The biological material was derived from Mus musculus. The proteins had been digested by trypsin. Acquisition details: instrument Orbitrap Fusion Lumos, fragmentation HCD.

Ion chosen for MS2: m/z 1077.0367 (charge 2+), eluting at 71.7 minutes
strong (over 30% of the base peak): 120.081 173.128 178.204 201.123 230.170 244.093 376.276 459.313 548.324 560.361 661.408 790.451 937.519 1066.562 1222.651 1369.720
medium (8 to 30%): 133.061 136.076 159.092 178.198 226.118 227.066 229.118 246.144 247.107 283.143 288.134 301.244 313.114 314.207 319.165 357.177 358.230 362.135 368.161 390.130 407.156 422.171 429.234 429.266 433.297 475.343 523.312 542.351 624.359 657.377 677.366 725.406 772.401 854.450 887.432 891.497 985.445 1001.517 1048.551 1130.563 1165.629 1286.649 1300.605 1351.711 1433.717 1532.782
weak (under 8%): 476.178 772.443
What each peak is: 376.276 = y1, 523.312 = y2, 624.359 = y3, 725.406 = y4, 854.450 = y5, 1001.517 = y6, 1130.563 = y7, 1286.649 = y9, 1433.717 = y10, 201.123 = b2, 314.207 = b3, 429.234 = b4, 459.313 = y2-64, 560.361 = y3-64, 661.408 = y4-64, 790.451 = y5-64, 937.519 = y6-64, 1066.562 = y7-64, 1165.629 = y8-64, 1222.651 = y9-64, 1369.720 = y10-64, 1532.782 = y11-64, 173.128 = a2, 357.177 = int(IDQ), 368.161 = int(YFG), 407.156 = int(DQY), 120.081 = imm. F, 136.076 = imm. Y, 230.170 = whole tag
First choice: SLIDQYFGVEFETTM(+15.99)K(+229.16), near certain
PTMs: oxidation on M15 and a TMT 6/10/11-plex tag on K16; Mass error: -0.6 ppm; Matched intensity: 68%; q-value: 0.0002; Protein: Ubiquitin carboxyl-terminal hydrolase 14 (Usp14, Q9JMA1); Taxon: Mus musculus; Observed mass: 2152.059 Da